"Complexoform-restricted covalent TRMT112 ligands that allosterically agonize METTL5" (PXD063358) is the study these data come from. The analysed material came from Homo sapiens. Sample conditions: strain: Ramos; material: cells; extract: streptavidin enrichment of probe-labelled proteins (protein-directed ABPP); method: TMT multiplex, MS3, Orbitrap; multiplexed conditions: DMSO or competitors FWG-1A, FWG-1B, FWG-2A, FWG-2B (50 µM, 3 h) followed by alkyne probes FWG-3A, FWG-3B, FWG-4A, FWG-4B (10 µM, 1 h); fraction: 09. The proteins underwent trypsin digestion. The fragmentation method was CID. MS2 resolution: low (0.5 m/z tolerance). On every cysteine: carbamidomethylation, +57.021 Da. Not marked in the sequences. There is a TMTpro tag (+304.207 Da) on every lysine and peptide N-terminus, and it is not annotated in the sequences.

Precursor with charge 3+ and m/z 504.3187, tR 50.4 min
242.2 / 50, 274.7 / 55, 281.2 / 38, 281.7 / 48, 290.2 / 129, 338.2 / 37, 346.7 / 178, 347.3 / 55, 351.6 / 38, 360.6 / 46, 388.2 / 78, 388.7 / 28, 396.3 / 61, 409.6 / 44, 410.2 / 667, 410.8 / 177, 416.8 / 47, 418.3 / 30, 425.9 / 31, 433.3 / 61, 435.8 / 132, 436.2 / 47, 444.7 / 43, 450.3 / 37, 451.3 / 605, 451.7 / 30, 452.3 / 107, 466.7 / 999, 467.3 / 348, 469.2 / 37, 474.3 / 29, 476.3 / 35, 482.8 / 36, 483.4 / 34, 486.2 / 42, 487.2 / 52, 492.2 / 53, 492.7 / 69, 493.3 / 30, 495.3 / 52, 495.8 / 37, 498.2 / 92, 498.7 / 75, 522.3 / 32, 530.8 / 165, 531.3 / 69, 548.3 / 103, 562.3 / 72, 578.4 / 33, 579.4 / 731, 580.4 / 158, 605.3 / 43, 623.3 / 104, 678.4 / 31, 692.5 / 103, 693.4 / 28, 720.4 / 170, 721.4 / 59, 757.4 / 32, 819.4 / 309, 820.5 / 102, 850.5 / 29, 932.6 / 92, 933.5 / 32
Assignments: 451.3 y1, 579.4 y2, 290.2 y2²⁺, 692.5 y3, 346.7 y3²⁺, 396.3 y4²⁺, 720.4 b4, 360.6 b4²⁺, 819.4 b5, 410.2 b5²⁺, 932.6 b6, 466.7 b6²⁺, 530.8 b7²⁺, 433.3 y1-H2O, 562.3 y2-NH3, 580.4 y2 M+1, 693.4 y3 M+1, 721.4 b4 M+1, 820.5 b5 M+1, 933.5 b6 M+1
Potential peptides:
#1 VSTQVLQK [confident, 98%]
Mods: only the fixed ones
Chemical formula: C55[13C]14H121N13[15N]4O19
Monoisotopic mass: 1509.9376 Da
Bonds covered: 4 of 7
Protein match: Dedicator of cytokinesis protein 8 (DOCK8, Q8NF50)
Species: Homo sapiens
Stretches of unproven order: V1-Q4